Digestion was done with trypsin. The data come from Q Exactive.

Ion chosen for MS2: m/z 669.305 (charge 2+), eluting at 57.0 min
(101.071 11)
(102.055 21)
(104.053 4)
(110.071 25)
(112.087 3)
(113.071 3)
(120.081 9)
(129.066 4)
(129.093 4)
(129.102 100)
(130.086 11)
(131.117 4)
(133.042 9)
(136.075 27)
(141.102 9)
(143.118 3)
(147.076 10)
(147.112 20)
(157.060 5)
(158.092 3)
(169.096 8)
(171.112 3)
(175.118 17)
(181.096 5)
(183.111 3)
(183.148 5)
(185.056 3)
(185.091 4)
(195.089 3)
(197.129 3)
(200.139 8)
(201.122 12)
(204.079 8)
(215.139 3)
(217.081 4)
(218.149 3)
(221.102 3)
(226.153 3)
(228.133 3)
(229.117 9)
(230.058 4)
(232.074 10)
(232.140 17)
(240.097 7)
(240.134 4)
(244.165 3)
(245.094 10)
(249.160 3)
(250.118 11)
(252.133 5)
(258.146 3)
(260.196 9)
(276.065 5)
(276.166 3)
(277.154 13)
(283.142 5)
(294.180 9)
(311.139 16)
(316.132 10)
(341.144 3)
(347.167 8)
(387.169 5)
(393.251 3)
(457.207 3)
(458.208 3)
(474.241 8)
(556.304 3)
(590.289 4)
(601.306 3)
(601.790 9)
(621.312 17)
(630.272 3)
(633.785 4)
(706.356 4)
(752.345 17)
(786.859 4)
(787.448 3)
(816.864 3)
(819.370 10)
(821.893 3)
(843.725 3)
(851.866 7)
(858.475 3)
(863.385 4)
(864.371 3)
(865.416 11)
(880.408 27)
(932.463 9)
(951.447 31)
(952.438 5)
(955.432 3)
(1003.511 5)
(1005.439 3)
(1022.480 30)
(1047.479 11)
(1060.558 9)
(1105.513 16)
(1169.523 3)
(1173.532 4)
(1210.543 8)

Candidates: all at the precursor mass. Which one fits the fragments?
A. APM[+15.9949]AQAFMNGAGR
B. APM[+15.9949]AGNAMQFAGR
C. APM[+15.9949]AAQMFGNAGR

Candidate C: APM[+15.9949]AAQMFGNAGR.

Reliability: 99%
Marked peaks: 951.447 [y9], 1022.480 [y10], 880.408 [y8], 175.118 [y1], 232.140 [y2], 752.345 [y7], 621.312 [y6], 1105.513 [y11-CH4SO], 101.071 [imm. Q], 316.132 [b3], 120.081 [imm. F], 601.790 [y12-CH4SO^2], 141.102 [a2], 474.241 [y5], 169.096 [b2], 252.133 [b3-CH4SO], 387.169 [b4], 633.785 [y12^2], 863.385 [y8-NH3], 104.053 [imm. M], 458.208 [b5], 457.207 [y5-NH3], 1169.523 [y11], 1005.439 [y10-NH3], 158.092 [y1-NH3], 864.371 [b8], 112.087 [imm. R-NH3]